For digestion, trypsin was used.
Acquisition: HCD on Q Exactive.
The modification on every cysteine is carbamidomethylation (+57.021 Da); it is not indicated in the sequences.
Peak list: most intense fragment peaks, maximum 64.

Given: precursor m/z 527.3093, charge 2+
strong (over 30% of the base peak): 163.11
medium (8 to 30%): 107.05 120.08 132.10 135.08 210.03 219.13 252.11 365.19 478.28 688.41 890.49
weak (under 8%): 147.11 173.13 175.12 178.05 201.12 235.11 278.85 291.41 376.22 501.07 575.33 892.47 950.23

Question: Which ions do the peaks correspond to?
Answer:
132.10  y1 +L
219.13  y2 +S
252.11  b2 +NH
365.19  b3 +L
478.28  b4 +L
575.33  b5 +P
688.41  b6 +L
201.12  y2-H2O
120.08  imm(F)

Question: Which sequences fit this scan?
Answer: NHLLPLFSL
Certainty: 99%

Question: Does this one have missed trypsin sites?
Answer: None present.